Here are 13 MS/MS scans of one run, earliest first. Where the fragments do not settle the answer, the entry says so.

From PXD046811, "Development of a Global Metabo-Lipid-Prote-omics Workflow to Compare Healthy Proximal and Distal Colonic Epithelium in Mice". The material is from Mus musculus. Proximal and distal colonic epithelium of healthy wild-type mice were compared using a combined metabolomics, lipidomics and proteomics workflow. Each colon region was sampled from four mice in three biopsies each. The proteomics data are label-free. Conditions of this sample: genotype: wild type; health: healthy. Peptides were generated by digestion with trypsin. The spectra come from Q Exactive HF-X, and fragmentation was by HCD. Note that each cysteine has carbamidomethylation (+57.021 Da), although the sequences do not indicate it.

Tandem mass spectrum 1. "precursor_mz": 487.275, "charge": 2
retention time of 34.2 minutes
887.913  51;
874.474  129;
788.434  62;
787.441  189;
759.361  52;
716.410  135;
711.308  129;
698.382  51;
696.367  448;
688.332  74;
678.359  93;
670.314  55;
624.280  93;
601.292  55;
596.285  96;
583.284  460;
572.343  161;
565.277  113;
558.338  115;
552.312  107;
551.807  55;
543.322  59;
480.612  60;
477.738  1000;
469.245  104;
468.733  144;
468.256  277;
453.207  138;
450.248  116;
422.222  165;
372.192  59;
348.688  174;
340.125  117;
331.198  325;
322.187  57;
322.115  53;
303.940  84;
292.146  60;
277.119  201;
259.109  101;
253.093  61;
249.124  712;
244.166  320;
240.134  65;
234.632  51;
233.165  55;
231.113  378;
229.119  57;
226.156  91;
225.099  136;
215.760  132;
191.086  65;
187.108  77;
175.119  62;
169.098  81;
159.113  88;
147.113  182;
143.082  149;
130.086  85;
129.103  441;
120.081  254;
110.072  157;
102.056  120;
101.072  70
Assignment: VSAGTAVVNR
Estimated confidence: very likely, 90%
Protein: Proteasome subunit beta type-9 (Psmb9, P28076)
Stretches of unproven order: G4-T5, A6-N9
Ion assignments: 159.113 [a2], 169.098 [b2-H2O], 175.119 [y1], 187.108 [b2], 240.134 [b3-H2O], 469.245 [b6-H2O], 558.338 [y5], 716.410 [y7], 787.441 [y8], 874.474 [y9]
Probably co-isolated: EFIDHSPK, charge 2, m/z 486.74; its peaks: 147.113 [y1], 244.166 [y2], 277.119 [b2], 331.198 [y3], 468.256 [y4], 583.284 [y5], 696.367 [y6]

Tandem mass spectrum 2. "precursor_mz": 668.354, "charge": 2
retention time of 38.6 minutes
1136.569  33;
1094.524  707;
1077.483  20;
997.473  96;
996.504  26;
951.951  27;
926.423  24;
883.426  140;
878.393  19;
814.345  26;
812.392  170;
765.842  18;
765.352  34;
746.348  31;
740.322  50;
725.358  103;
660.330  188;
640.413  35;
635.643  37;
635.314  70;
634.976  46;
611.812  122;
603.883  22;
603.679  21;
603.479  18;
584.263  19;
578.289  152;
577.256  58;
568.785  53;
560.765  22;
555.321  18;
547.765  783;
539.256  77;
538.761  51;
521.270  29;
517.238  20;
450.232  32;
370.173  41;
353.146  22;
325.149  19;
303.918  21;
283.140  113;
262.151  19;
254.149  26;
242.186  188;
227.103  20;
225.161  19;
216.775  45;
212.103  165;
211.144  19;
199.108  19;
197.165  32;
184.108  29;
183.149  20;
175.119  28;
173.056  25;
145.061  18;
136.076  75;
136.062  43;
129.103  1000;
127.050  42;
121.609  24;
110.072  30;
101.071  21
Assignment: LKPNASFGATSSR
Estimated confidence: near certain, 99%
Protein: Protein-glutamine gamma-glutamyltransferase E (Tgm3, Q08189)
Stretches of unproven order: T10-S11
Ion assignments: 175.119 [y1], 184.108 [int PN-CO], 212.103 [int PN], 225.161 [b2-NH3], 242.186 [b2], 262.151 [y2], 283.140 [int PNA], 370.173 [int PNAS], 450.232 [y4], 517.238 [int PNASF], 521.270 [y5], 538.761 [y11-H2O^2], 539.256 [y11-NH3^2], 547.765 [y11^2], 578.289 [y6], 611.812 [y12^2], 725.358 [y7], 812.392 [y8], 883.426 [y9], 997.473 [y10], 1094.524 [y11]

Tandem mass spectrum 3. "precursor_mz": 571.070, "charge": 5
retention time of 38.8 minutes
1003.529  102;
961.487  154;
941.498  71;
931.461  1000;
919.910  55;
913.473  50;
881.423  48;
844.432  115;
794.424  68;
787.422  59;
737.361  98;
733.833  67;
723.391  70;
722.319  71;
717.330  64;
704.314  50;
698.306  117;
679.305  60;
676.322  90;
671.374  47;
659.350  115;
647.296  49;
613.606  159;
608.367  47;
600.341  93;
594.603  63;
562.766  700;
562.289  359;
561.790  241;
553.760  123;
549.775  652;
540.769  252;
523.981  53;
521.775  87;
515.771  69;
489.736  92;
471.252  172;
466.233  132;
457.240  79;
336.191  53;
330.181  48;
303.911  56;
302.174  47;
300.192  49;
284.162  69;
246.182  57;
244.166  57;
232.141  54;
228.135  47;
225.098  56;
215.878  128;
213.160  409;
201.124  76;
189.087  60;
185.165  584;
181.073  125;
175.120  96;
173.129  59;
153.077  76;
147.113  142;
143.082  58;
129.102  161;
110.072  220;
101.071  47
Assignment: TSIVQAAAGGGTGGGSNNGKTPVCHQCHK
Estimated confidence: very likely, 90%
Protein: PDZ and LIM domain protein 7 (Pdlim7, Q3TJD7)
Stretches of unproven order: T1-S2, V4-A6, A8-G11, T12-N18, G19-H28
Ion assignments: 101.071 [Imm-Q], 110.072 [Imm-H], 129.102 [y1-H2O], 147.113 [y1], 189.087 [b2], 284.162 [b3-H2O], 302.174 [b3], 600.341 [b6], 671.374 [b7], 676.322 [y11^2], 913.473 [b11]

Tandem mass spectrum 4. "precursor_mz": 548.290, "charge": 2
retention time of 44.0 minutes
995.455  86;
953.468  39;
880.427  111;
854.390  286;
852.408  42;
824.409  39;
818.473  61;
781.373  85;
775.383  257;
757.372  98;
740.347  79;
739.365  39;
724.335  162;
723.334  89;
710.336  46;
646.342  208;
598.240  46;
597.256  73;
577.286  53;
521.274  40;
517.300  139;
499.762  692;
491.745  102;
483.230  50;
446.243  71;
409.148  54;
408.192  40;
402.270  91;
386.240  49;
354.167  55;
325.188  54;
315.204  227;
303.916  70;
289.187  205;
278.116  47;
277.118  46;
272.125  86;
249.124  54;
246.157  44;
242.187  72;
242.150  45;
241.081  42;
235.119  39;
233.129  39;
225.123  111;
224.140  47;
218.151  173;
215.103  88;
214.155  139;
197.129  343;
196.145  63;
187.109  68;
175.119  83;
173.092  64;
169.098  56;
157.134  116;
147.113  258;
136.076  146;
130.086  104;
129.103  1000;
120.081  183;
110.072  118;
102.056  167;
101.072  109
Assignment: LKNYMMPAK
Estimated confidence: near certain, 99%
Protein: Leucine--tRNA ligase, cytoplasmic (Lars1, Q8BMJ2)
Stretches of unproven order: none
Ion assignments: 129.103 [y1-H2O], 130.086 [y1-NH3], 136.076 [Imm-Y], 147.113 [y1], 218.151 [y2], 242.187 [b2], 315.204 [y3], 446.243 [y4], 483.230 [y8-NH3^2], 491.745 [y8^2], 577.286 [y5], 740.347 [y6], 781.373 [b6], 854.390 [y7]

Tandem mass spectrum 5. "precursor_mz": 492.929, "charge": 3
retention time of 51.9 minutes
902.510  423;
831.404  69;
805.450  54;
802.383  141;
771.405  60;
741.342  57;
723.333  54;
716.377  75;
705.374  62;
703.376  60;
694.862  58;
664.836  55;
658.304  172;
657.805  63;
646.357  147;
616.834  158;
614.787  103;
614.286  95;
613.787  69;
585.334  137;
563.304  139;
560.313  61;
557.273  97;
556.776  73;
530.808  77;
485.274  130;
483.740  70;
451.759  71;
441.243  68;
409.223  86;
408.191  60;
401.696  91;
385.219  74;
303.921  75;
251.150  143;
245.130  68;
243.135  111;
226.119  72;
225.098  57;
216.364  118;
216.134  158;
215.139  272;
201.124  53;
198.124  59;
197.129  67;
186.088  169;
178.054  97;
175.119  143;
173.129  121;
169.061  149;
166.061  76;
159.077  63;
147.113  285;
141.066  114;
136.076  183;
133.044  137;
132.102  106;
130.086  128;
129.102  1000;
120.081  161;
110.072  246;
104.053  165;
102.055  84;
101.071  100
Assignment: ANSSSKPSLRPGYI
Estimated confidence: very likely, 90%
Protein: Gasdermin-C2 (Gsdmc2, Q2KHK6)
Stretches of unproven order: S3-K6, S8-P11, G12-Y13
Ion assignments: 132.102 [y1], 136.076 [Imm-Y], 169.061 [b2-NH3], 186.088 [b2], 451.759 [y8^2], 557.273 [b6-H2O], 563.304 [b11^2], 646.357 [y12^2], 664.836 [b13-NH3^2], 694.862 [y13-NH3^2], 703.376 [y13^2], 805.450 [y7], 902.510 [y8]

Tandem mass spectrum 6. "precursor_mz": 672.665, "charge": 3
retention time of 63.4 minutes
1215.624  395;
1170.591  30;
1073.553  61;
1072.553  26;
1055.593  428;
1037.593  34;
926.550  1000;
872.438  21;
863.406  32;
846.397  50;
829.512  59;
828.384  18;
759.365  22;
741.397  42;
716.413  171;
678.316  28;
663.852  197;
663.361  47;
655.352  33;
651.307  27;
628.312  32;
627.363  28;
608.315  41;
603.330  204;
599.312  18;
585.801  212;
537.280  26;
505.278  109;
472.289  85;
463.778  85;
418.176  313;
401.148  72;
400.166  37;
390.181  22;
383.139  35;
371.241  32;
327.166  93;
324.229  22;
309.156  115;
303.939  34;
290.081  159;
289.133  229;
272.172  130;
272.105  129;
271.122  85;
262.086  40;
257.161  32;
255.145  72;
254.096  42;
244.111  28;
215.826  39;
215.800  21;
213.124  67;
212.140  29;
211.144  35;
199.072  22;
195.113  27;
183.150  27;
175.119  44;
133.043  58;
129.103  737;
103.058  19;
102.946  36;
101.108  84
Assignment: SGGSKDNLSPPLGQCLTER
Estimated confidence: very likely, 90%
Protein: Prothrombin (F2, P19221)
Stretches of unproven order: S1-L8, P11-L12, G13-Q14, C15-E18
Ion assignments: 101.108 [Imm-K], 133.043 [Imm-C(cam)], 175.119 [y1], 537.280 [y9^2], 585.801 [y10^2], 678.316 [y5], 759.365 [b8], 828.384 [b9-H2O], 846.397 [b9], 863.406 [y7], 1073.553 [y9], 1170.591 [y10]
Probably co-isolated: KCEPIIMTVPR, charge 2, m/z 672.36; its peaks: 272.172 [y2], 289.133 [b2], 371.241 [y3], 418.176 [b3], 472.289 [y4], 603.330 [y5], 628.312 [b5], 716.413 [y6], 741.397 [b6], 872.438 [b7], 926.550 [y8], 1055.593 [y9], 1072.553 [b9], 1215.624 [y10]

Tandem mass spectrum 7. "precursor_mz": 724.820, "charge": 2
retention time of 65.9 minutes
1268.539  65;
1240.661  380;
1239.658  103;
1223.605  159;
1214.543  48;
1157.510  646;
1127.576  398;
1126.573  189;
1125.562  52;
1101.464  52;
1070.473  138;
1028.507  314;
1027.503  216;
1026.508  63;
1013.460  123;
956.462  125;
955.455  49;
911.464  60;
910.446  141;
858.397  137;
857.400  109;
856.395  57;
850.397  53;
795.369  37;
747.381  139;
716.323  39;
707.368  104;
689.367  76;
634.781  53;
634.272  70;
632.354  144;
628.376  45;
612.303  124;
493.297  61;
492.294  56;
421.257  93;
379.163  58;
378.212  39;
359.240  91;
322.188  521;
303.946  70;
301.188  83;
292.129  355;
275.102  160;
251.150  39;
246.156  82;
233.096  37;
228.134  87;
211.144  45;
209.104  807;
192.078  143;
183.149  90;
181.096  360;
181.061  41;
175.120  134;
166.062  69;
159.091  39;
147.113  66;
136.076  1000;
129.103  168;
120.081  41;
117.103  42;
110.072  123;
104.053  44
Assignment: YQSCYDCILAR
Estimated confidence: near certain, 99%
Protein: Semaphorin-4G (Sema4g, Q9WUH7)
Stretches of unproven order: Y1-Q2, C7-I8
Ion assignments: 136.076 [Imm-Y], 175.120 [y1], 246.156 [y2], 275.102 [b2-NH3], 292.129 [b2], 359.240 [y3], 379.163 [b3], 632.354 [y5], 747.381 [y6], 910.446 [y7], 1070.473 [y8], 1157.510 [y9], 1268.539 [y10-NH3]
Probably co-isolated: AHLVAVFNEYQR, charge 2, m/z 723.88; its peaks: 209.104 [b2], 322.188 [b3], 421.257 [b4], 492.294 [b5], 856.395 [y6], 1125.562 [y9]

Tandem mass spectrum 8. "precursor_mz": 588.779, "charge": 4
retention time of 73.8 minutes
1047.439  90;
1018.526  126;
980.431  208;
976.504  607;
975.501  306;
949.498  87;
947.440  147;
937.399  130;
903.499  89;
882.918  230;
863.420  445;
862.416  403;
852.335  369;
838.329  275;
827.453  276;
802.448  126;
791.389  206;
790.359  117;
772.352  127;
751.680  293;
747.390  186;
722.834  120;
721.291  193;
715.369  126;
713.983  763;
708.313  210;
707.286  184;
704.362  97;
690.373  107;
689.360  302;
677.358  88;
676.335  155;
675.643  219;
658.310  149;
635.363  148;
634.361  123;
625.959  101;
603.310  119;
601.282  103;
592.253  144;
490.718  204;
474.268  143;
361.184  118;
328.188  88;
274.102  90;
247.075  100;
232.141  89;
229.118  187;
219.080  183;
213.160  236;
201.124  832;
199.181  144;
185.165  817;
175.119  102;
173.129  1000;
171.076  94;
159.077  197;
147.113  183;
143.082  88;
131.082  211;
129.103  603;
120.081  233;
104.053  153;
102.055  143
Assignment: VLDMEGKDEELIKMEEQCR
Estimated confidence: near certain, 99%
Protein: Filamin A-interacting protein 1-like (Filip1l, Q6P6L0)
Stretches of unproven order: G6-K7, D8-I12, E16-C18
Ion assignments: 102.055 [Imm-E], 104.053 [Imm-M], 175.119 [y1], 185.165 [a2], 213.160 [b2], 328.188 [b3], 490.718 [y7^2], 592.253 [y4], 675.643 [y16^3], 713.983 [y17^3], 721.291 [y5], 751.680 [y18^3], 790.359 [y12^2], 852.335 [y6], 882.918 [y14^2], 947.440 [y15^2], 980.431 [y7]
Probably co-isolated: SADTLWDIQK, charge 2, m/z 588.80; its peaks: 147.113 [y1], 159.077 [b2], 274.102 [b3], 689.360 [y5], 802.448 [y6], 903.499 [y7], 1018.526 [y8]

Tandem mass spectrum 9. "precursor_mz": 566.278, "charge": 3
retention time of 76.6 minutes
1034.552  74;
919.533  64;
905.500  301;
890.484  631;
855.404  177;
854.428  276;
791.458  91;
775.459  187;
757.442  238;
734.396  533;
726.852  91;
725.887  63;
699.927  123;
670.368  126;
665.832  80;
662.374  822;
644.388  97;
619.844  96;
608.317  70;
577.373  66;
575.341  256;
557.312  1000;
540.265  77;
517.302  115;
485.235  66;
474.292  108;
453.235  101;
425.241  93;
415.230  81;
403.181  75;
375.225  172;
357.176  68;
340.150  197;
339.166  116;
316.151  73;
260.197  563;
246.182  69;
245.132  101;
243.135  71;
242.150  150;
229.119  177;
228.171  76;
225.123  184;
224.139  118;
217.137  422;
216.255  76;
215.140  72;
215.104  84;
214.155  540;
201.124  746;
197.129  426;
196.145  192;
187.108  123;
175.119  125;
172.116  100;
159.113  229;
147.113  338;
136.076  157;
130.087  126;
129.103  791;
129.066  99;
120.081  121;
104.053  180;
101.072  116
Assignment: MLELNQLGHMDGPGGK
Estimated confidence: toss-up, 60%
Ion assignments: 101.072 [Imm-Q], 104.053 [Imm-M], 129.103 [y1-H2O], 130.087 [y1-NH3], 147.113 [y1], 187.108 [y2-NH3], 217.137 [a2], 245.132 [b2], 415.230 [y5], 726.852 [y14^2]
Probably co-isolated: QIDLSTVDLK, charge 2, m/z 566.32; its peaks: 242.150 [b2], 260.197 [y2], 357.176 [b3], 375.225 [y3], 474.292 [y4], 575.341 [y5], 662.374 [y6], 775.459 [y7], 890.484 [y8]

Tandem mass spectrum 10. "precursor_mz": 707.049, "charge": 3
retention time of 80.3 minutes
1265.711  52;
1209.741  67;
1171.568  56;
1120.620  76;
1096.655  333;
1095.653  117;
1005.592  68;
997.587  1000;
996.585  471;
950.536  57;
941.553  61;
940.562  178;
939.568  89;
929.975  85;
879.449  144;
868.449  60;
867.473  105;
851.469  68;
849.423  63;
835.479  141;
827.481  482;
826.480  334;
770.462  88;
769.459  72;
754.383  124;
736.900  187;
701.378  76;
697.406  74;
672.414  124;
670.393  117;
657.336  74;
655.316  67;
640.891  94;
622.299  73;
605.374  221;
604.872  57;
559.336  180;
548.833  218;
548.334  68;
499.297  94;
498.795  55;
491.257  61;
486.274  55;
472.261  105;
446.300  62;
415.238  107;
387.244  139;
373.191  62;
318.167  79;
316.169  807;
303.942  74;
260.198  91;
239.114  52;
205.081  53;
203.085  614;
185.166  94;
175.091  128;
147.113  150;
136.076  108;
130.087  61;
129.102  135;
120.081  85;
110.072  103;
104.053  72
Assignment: HTGYVVTQLDGLYLGAQKR
Estimated confidence: very likely, 90%
Protein: Phospholipase B-like 1 (Plbd1, Q8VCI0)
Stretches of unproven order: H1-T2, G3-V6, T7-L9, G15-R19
Ion assignments: 110.072 [Imm-H], 136.076 [Imm-Y], 239.114 [b2], 491.257 [b9-H2O^2], 559.336 [y5], 657.336 [b6], 672.414 [y6], 701.378 [prec-NH3^3], 835.479 [y7], 1005.592 [y9], 1120.620 [y10], 1171.568 [b11]
Probably co-isolated: MALVGLGVSHSVLK, charge 2, m/z 705.91; its peaks: 147.113 [y1], 203.085 [b2], 260.198 [y2], 316.169 [b3], 415.238 [b4], 446.300 [y4], 472.261 [b5], 670.393 [y6], 769.459 [y7], 826.480 [y8], 939.568 [y9], 996.585 [y10], 1095.653 [y11]

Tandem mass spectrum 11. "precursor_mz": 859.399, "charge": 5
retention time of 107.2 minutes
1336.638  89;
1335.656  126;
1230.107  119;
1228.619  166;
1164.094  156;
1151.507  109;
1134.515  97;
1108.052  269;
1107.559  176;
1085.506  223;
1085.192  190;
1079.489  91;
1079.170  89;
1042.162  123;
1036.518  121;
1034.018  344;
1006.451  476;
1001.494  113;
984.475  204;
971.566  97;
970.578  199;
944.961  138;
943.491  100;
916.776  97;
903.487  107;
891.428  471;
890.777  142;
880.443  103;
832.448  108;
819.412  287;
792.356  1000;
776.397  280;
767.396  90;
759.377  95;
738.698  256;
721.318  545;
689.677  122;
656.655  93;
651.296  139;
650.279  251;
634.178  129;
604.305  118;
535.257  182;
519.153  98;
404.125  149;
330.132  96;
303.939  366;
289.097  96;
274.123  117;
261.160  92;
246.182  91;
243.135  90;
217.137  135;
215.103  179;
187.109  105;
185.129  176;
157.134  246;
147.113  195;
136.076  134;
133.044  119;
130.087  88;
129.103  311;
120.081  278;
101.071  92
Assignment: MIKPFFHSLCDKYSNVVFLEVDVDDCQDVAADCEVK
Estimated confidence: very likely, 90%
Protein: Thioredoxin (Txn, P10639)
Stretches of unproven order: M1-V16, V21-D22, V23-C26, C33-E34
Ion assignments: 101.071 [Imm-Q], 120.081 [Imm-F], 129.103 [y1-H2O], 130.087 [y1-NH3], 133.044 [Imm-C(cam)], 136.076 [Imm-Y], 147.113 [y1], 187.109 [int VD-CO], 215.103 [int VD], 217.137 [a2], 243.135 [int LE], 246.182 [y2], 261.160 [int FL], 274.123 [int LC], 289.097 [int CQ], 330.132 [int DVD], 404.125 [int DCQ], 519.153 [int DDCQ], 535.257 [y4], 650.279 [y5], 656.655 [b16^3], 689.677 [b17^3], 721.318 [y6], 738.698 [b18^3], 776.397 [b19^3], 792.356 [y7], 819.412 [b20^3], 890.777 [b22^3], 891.428 [y8], 984.475 [b16^2], 1006.451 [y9], 1034.018 [b17^2], 1107.559 [b18^2], 1108.052 [b18^2 M+1], 1134.515 [y10], 1164.094 [b19^2], 1228.619 [b20^2], 1335.656 [b22^2]

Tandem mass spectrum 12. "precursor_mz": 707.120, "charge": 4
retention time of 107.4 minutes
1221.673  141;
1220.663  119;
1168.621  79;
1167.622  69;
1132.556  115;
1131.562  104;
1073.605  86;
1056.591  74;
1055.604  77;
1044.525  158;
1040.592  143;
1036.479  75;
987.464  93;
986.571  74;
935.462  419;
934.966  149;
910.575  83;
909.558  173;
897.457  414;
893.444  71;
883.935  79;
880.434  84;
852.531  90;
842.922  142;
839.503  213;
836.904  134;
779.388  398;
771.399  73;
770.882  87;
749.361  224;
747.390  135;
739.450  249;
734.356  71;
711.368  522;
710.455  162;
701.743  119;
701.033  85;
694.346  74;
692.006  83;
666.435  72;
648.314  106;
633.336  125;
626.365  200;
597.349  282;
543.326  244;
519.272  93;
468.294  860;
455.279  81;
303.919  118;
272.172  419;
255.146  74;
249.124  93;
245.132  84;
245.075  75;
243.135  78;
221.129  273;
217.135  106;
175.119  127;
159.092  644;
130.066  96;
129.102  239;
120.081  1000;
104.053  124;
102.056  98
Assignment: GRDLAILLGMLDPVEKDANNM[+15.9949]PVTAR
Estimated confidence: very likely, 90%
Protein: Peroxiredoxin-6 (Prdx6, Q6A0D0)
Stretches of unproven order: G1-I6, P13-M21, P22-A25
Ion assignments: 102.056 [Imm-E], 104.053 [Imm-M], 175.119 [y1], 455.279 [b9^2], 543.326 [y5], 626.365 [b6], 739.450 [b7], 747.390 [y14-CH4SO^2], 770.882 [y14-NH3^2], 779.388 [y14^2], 836.904 [y15^2], 852.531 [b8], 893.444 [y16^2], 909.558 [b9], 1040.592 [b10]

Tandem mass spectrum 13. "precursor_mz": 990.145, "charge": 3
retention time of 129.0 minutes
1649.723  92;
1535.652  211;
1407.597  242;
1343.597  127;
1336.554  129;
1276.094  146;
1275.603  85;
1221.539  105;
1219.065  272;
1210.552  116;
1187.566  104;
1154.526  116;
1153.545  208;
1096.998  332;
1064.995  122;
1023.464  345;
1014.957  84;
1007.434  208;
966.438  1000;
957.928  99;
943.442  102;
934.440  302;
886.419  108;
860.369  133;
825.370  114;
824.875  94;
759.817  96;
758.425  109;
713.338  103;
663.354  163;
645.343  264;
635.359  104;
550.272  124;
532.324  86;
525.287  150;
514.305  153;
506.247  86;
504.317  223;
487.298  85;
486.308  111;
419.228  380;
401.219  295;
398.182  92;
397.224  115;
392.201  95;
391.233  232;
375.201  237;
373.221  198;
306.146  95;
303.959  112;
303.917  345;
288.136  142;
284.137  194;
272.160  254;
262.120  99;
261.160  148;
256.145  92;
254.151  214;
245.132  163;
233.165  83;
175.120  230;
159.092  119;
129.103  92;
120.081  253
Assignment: LGTFIMLFNPWLQADDVFM[+15.9949]SNHAER
Estimated confidence: near certain, 99%
Protein: Protein-glutamine gamma-glutamyltransferase E (Tgm3, Q08189)
Stretches of unproven order: L1-T3, P10-W11, D16-V17, S20-H22, A23-E24
Ion assignments: 120.081 [Imm-F], 159.092 [Imm-W], 175.120 [y1], 233.165 [int FI-CO], 245.132 [int IM], 254.151 [b3-H2O], 261.160 [int FI], 262.120 [int FN], 272.160 [b3], 288.136 [int GTF-H2O], 306.146 [int GTF], 375.201 [y3], 391.233 [a4], 392.201 [int FIM], 397.224 [int PWL], 398.182 [int NPW], 401.219 [b4-H2O], 419.228 [b4], 506.247 [int MLFN], 514.305 [b5-H2O], 525.287 [int PWLQ], 635.359 [a6], 645.343 [b6-H2O], 663.354 [b6], 713.338 [y6], 758.425 [b7-H2O], 759.817 [y13-NH3^2], 824.875 [y14^2], 825.370 [y14^2 M+1], 860.369 [y7], 934.440 [y16-CH4SO^2], 943.442 [y8-CH4SO], 957.928 [y16-NH3^2], 966.438 [y16^2], 1007.434 [y8], 1014.957 [y17-NH3^2], 1023.464 [y17^2], 1064.995 [y18-CH4SO^2], 1096.998 [y18^2], 1153.545 [y19^2], 1210.552 [y20-NH3^2], 1219.065 [y20^2], 1221.539 [y10], 1275.603 [y21^2], 1276.094 [y21^2 M+1], 1336.554 [y11], 1343.597 [y12-CH4SO], 1407.597 [y12], 1535.652 [y13]